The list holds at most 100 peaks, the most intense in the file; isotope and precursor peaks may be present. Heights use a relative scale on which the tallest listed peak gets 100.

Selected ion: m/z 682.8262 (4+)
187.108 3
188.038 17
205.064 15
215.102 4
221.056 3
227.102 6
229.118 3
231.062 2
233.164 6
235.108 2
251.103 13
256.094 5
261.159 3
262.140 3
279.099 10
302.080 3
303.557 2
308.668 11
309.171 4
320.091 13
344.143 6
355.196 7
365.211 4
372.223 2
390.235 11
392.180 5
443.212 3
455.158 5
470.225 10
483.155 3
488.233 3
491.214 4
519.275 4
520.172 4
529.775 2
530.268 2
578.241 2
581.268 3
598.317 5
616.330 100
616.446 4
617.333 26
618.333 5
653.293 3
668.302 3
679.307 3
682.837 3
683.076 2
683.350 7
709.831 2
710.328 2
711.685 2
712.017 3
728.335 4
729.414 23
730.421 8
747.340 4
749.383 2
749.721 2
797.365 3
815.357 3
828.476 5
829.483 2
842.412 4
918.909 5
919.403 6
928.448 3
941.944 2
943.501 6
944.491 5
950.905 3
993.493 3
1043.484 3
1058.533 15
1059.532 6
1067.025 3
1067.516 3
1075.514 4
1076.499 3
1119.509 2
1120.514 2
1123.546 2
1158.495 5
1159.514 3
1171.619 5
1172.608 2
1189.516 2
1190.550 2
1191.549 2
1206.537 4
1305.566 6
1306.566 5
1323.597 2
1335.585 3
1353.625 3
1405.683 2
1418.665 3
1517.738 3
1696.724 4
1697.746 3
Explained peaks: 262.140 -> y2 +DK, 390.235 -> y3 +K, 519.275 -> y4 +E, 616.330 -> y5 +P, 308.668 -> y5^2+, 729.414 -> y6 +I, 365.211 -> y6^2+, 828.476 -> y7 +V, 943.501 -> y8 +D, 1058.533 -> y9 +D, 529.775 -> y9^2+, 1171.619 -> y10 +L, 993.493 -> y17^2+, 1067.025 -> y18^2+ +F, 711.685 -> y18^3+, 749.383 -> y19^3+ +L, 205.064 -> b2 +GM[+15.9949], 320.091 -> b3 +D, 483.155 -> b4 +Y, 950.905 -> b16^2+, 372.223 -> y3-H2O, 187.108 -> y3-NH3^2+, 598.317 -> y5-H2O, 256.094 -> b3-CH4SO, 302.080 -> b3-H2O, 679.307 -> b6-CH4SO, 1305.566 -> b11-H2O, 455.158 -> a4, 215.102 -> int(DV), 227.102 -> int(PE), 229.118 -> int(DL), 231.062 -> int(DD), 233.164 -> int(LF-CO), 235.108 -> int(FS), 251.103 -> int(DY-CO), 261.159 -> int(LF), 279.099 -> int(DY), 344.143 -> int(LDD), 355.196 -> int(PEK), 392.180 -> int(DYL), 443.212 -> int(LDDV), 470.225 -> int(PEKD), 491.214 -> int(FLDD), 309.171 -> y5^2+ isotope, 617.333 -> y5 isotope, 618.333 -> y5 2nd isotope, 712.017 -> y18^3+ isotope, 730.421 -> y6 isotope, 749.721 -> y19^3+ isotope, 829.483 -> y7 isotope, 1059.532 -> y9 isotope, 1306.566 -> b11-H2O isotope
Suggested sequence: GM[+15.9949]DYLFSQHDLSFLDDVIPEKDK
Assignment confidence: firm
Modifications: oxidation on M2
Molecular formula: C122H182N28O41S
Calculated mass: 2727.2738 Da
Precursor mass error: +0.7 ppm
Explained intensity: 71%
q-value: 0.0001
Taxon: Bos taurus
Measured neutral mass: 2727.276 Da

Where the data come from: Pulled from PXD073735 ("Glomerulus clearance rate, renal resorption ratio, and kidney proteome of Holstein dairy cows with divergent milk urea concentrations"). organism=Bos taurus. Kidney cortex and medulla powder was lysed, separated by SDS-PAGE, and each lane cut into 10 slices for in-gel trypsin digestion. Peptides were run on EASY-nLC 1200 C18 nanoLC with a Q Exactive HF Orbitrap; slice data merged per animal. Experimental condition: strain: German Holstein; material: kidney cortex and medulla; medium: total mixed ration, 15% crude protein. Protease for the digest: trypsin. These spectra were measured on Q Exactive HF.